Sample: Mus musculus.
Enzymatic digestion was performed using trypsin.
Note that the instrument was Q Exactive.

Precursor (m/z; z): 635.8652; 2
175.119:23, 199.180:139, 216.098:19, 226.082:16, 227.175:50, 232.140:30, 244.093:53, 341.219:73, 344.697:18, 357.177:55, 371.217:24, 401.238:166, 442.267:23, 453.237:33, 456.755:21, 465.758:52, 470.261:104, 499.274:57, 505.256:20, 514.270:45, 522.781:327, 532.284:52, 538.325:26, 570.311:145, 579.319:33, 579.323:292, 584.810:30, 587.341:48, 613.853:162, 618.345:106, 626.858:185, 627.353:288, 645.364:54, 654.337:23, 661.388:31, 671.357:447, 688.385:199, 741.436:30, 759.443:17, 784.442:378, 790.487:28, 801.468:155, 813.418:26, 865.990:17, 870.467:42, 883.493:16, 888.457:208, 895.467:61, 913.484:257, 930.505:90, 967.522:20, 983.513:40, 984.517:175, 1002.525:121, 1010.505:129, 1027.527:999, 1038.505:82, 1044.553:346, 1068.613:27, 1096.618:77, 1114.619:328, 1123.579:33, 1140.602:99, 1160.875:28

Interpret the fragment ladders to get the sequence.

The precursor has m/z 635.8652 and charge 2+, which gives a neutral mass of 1269.716 Da.

We read the y series from the C-terminus, starting from water plus a proton (19.018):
y1 175.119: +156.101 = R
y2 232.140: +57.021 = G
y? 587.341: +355.201 = an unassigned stretch
y? 688.385: +101.044 = T
y? 801.468: +113.083 = L/I
y? 930.505: +129.037 = E
y? 1044.553: +114.048 = N
Subtract the last y ion from the whole peptide (MH+): 226.17 = tentatively L/I + L/I

The b series goes from the N-terminus, and its starting value is a proton (1.007):
b2 227.175: +226.168 = tentatively L/I + L/I
b3 341.219: +114.044 = N
b4 470.261: +129.042 = E
b? 883.493: +413.232 = an unassigned stretch
b? 1096.618: +213.125 = a mass that would fit G + R, or N + V
From the final b ion to the whole peptide (MH+ minus water): 156.09 = R

Between the cleavages of b 883.493 and y 587.341, by the precursor mass: 199.10 = a mass that would fit A + Q
Between the cleavages of b 883.493 and y 232.140, by the precursor mass: 156.10 = R

From these steps alone: <gap 226.168>NELT<gap 199.10>RGR. Read L as L or I.

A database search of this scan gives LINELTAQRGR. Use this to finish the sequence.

Gap 226.168 -> LI (226.168)
Gap 199.10 -> AQ (199.096)
Calculated mass 1269.715 Da; observed 1269.716 Da.

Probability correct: 0.99
Interpreted peaks: 175.119 y1 +R | 232.140 y2 +G | 587.341 y5 +AQR | 688.385 y6 +T | 344.697 y6^2 | 801.468 y7 +L | 401.238 y7^2 | 930.505 y8 +E | 465.758 y8^2 | 1044.553 y9 +N | 522.781 y9^2 | 579.323 y10^2 +I | 227.175 b2 +LI | 341.219 b3 +N | 470.261 b4 +E | 883.493 b8 | 1096.618 b10 +RG | 371.217 y3-17 | 499.274 y4-17 | 570.311 y5-17 | 671.357 y6-17 | 784.442 y7-17 | 913.484 y8-17 | 456.755 y8-18^2 | 1027.527 y9-17 | 514.270 y9-17^2 | 1140.602 y10-17 | 453.237 b4-17 | 199.180 a2 | 442.267 a4 | 1068.613 a10 | 626.858 precursor-18^2 | 627.353 precursor-17^2 | 216.098 int NE-28 | 226.082 int NE-18 | 244.093 int NE | 357.177 int INE